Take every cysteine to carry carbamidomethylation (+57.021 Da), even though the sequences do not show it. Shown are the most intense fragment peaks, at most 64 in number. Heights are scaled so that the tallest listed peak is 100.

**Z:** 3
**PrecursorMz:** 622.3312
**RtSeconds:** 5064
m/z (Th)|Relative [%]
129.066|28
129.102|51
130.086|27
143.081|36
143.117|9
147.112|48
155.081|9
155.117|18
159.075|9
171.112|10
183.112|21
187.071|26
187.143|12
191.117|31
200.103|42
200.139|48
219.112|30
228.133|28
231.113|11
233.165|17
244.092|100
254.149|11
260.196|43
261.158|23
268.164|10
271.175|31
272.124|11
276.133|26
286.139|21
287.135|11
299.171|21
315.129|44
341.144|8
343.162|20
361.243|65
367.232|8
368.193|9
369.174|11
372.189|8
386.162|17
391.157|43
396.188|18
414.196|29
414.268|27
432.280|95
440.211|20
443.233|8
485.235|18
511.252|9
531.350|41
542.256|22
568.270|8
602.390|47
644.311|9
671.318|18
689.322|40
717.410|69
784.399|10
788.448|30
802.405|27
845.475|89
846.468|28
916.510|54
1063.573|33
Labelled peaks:
m/z 129.066: AG internal
m/z 129.102: y1-H2O
m/z 130.086: y1-NH3
m/z 143.081: b2
m/z 143.117: AV-CO internal
m/z 147.112: y1
m/z 159.075: AD-CO internal
m/z 171.112: AV internal
m/z 187.071: AD internal
m/z 191.117: FA-CO internal
m/z 200.103: b3
m/z 219.112: FA internal
m/z 228.133: AGV internal
m/z 233.165: FL-CO internal
m/z 244.092: DQ internal
m/z 260.196: y2
m/z 261.158: FL internal
m/z 271.175: a4
m/z 272.124: GVD internal
m/z 276.133: QF internal
m/z 286.139: DAV internal
m/z 299.171: b4
m/z 315.129: AGAD internal
m/z 343.162: VDQ internal
m/z 361.243: y3
m/z 391.157: DQF internal
m/z 396.188: b5-H2O
m/z 414.196: b5
m/z 414.268: y4-H2O
m/z 432.280: y4
m/z 531.350: y5
m/z 542.256: b6
m/z 602.390: y6
m/z 671.318: b7-H2O
m/z 689.322: b7
m/z 717.410: y7
m/z 784.399: b8-H2O
m/z 788.448: y8
m/z 802.405: b8
m/z 845.475: y9
m/z 916.510: y10
m/z 1063.573: y11
Putative IDs:
* AAGVDQFLFAGADAVATLK 99%
Formula: C85H133N21O26 | Intensity explained: 83% | Backbone bonds with an ion: 17 of 18 | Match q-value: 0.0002 | Observed mass: 1863.972 Da | Order taken from the database: none

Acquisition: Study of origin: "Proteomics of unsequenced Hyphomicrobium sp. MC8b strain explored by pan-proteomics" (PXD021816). Derived from Hyphomicrobium sp. MC8b. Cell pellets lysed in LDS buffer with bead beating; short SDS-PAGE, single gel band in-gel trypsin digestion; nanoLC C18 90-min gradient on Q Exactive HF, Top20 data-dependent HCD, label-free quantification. The enzyme used for digestion was trypsin. For these measurements the instrument was Q Exactive HF.